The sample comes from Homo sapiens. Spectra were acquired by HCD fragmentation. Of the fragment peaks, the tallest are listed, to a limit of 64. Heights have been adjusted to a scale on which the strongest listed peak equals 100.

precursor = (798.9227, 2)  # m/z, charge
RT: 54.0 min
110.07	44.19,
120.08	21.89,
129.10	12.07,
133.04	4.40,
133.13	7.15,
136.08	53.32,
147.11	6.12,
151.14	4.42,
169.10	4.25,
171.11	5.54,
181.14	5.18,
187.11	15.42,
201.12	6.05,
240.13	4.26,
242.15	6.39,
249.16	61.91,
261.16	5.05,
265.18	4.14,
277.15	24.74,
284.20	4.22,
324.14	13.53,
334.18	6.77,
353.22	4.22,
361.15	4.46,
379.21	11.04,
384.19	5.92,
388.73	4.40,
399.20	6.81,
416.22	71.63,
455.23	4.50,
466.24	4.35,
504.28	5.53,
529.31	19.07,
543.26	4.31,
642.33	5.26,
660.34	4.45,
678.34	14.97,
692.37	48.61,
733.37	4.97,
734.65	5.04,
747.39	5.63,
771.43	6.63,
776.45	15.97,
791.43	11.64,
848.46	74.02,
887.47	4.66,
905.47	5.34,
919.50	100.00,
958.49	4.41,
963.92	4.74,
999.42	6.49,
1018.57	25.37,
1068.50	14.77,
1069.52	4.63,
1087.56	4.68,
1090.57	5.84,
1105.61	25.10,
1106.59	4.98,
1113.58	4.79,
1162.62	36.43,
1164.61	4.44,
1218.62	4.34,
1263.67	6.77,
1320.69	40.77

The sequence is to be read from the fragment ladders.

Precursor neutral mass is 1595.831 Da (m/z 798.9227, charge state 2+).

Starting from water plus a proton (19.018), the y series reads from the C-terminus:
y ion 416.22: +397.20 = a gap, left open
y ion 529.31: +113.09 = L/I
y ion 692.37: +163.06 = Y
y ion 791.43: +99.06 = V
y ion 848.46: +57.03 = G
y ion 919.50: +71.04 = A
y ion 1018.57: +99.07 = V
y ion 1105.61: +87.04 = S
y ion 1162.62: +57.01 = G
y ion 1263.67: +101.05 = T
y ion 1320.69: +57.02 = G
Between the last y ion and the whole peptide (MH+): 276.15 = a gap, perhaps L/I + Y

Start at 1.007 (a proton) and follow the b series from the N-terminus:
b2 277.15: +276.14 = a gap, perhaps L/I + Y
b3 334.18: +57.03 = G
b ion 678.34: +344.16 = a gap, left open
b ion 905.47: +227.13 = a gap, perhaps A + R, or L/I + N, or Q + V

That gives [276.14 Da]GTGSVAGVYL[397.20 Da]; these steps do not settle the rest. I and L are not distinguished.

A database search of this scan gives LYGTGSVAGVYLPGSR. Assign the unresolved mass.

276.14 = LY (calculated 276.147)
397.20 = PGSR (calculated 397.207)
The whole peptide comes to 1595.831 Da, against 1595.831 measured.

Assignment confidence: 99%
Annotation: 416.22 (y4), 529.31 (y5 +L), 692.37 (y6 +Y), 791.43 (y7 +V), 848.46 (y8 +G), 919.50 (y9 +A), 1018.57 (y10 +V), 1105.61 (y11 +S), 1162.62 (y12 +G), 1263.67 (y13 +T), 1320.69 (y14 +G), 277.15 (b2 +LY), 334.18 (b3 +G), 678.34 (b7), 905.47 (b10 +AGV), 399.20 (y4-NH3), 733.37 (y15-H2O++), 660.34 (b7-H2O), 887.47 (b10-H2O), 249.16 (a2), 169.10 (internal-SV-H2O), 171.11 (internal-VA), 187.11 (internal-SV), 136.08 (immonium Y)